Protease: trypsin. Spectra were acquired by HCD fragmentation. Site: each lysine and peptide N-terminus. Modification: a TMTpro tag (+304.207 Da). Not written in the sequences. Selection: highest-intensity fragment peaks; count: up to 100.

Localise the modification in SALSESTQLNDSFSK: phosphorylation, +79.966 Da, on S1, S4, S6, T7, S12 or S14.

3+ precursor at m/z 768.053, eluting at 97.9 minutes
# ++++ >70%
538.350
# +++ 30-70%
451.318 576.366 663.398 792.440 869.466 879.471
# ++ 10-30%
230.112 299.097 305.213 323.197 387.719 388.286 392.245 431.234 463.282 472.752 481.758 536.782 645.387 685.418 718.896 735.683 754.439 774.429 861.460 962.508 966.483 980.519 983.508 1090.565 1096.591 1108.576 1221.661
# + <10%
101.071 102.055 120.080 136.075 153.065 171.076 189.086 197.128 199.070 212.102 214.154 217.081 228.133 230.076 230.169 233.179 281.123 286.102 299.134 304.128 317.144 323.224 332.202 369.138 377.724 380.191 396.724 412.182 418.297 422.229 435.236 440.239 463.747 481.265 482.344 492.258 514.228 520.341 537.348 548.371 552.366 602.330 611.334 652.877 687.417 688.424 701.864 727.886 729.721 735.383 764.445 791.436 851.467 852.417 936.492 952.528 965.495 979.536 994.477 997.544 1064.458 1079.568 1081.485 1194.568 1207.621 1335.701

The site is S12, and the peptide is written SALSESTQLNDS[+79.9663]FSK. The fragment evidence, y2 at 538.350 and y3 at 685.418, agrees with S12 but not with S14. Localization to S12 is in line with b7 at 980.519, b8 at 1108.576 and b9 at 1221.661; localization to T7 is not. Take b6 at 879.471, b7 at 980.519 and b8 at 1108.576: this evidence fits S12 and not S6.

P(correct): 99%
Fragment assignments: 101.07 -> immonium Q | 102.06 -> immonium E | 120.08 -> immonium F | 171.08 -> ST-H2O internal | 189.09 -> ST internal | 199.07 -> SE-H2O internal | 212.10 -> TQ-H2O internal | 217.08 -> SE internal | 228.13 -> LN internal | 230.08 -> ND internal | 230.11 -> TQ internal | 299.13 -> STQ-H2O internal | 305.21 -> cleaved tag | 317.14 -> STQ internal | 377.72 -> y4-H3PO4^2 | 392.25 -> b1 | 435.24 -> y5-H3PO4^2 | 451.32 -> y1 | 463.28 -> b2 | 492.26 -> y6-H3PO4^2 | 520.34 -> y2-H2O | 538.35 -> y2 | 548.37 -> a3 | 576.37 -> b3 | 645.39 -> b4-H2O | 663.40 -> b4 | 685.42 -> y3 | 754.44 -> y4-H3PO4 | 764.45 -> a5 | 774.43 -> b5-H2O | 792.44 -> b5 | 852.42 -> y4 | 861.46 -> b6-H2O | 869.47 -> y5-H3PO4 | 879.47 -> b6 | 952.53 -> a7 | 962.51 -> b7-H2O | 980.52 -> b7 | 983.51 -> y6-H3PO4 | 1064.46 -> y6-NH3 | 1081.49 -> y6 | 1090.57 -> b8-H2O | 1096.59 -> y7-H3PO4 | 1108.58 -> b8 | 1194.57 -> y7 | 1221.66 -> b9 | 1335.70 -> b10